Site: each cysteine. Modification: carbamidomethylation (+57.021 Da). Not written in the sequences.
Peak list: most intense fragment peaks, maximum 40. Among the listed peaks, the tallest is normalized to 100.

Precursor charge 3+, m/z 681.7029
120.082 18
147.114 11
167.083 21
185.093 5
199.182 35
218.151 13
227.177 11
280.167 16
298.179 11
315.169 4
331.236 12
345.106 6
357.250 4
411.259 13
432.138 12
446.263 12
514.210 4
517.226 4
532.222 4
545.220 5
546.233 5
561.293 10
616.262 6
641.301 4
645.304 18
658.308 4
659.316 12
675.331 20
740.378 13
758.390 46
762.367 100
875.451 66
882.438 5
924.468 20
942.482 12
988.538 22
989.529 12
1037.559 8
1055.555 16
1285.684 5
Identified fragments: 147.114 y1 +K; 218.151 y2 +A; 331.236 y3 +L; 446.263 y4 +D; 561.293 y5 +D; 675.331 y6 +N; 762.367 y7 +S; 875.451 y8 +I; 988.538 y9 +L; 227.177 b2 +LI; 659.316 b7; 758.390 b8 +V; 942.482 b10 +PS; 1055.555 b11 +L; 658.308 y6-NH3; 641.301 b7-H2O; 740.378 b8-H2O; 924.468 b10-H2O; 1037.559 b11-H2O; 199.182 a2; 167.083 PS-H2O internal; 185.093 PS internal; 280.167 PSL-H2O internal; 298.179 PSL internal; 315.169 ISN internal; 345.106 NDD internal; 411.259 PSLL internal; 432.138 SNDD internal
Top hit: LIGCGSAVPSLLISNDDLAK (confident)
Mods: only the fixed ones | Theoretical neutral mass: 2042.0718 Da | Explained intensity: 85% | Observed mass: 2042.087 Da | Residues whose order the peaks leave open: G3-A7, P9-S10

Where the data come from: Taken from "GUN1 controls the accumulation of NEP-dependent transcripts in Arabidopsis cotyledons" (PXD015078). The biological source of the sample is Arabidopsis thaliana. Recorded for this sample: strain: Col-0; genotype: wild type; material: seedlings (cotyledons); treatment: lincomycin; time: 6 days after sowing; extract: soluble protein fraction. The proteins had been digested by trypsin. Instrument for these spectra: Q Exactive.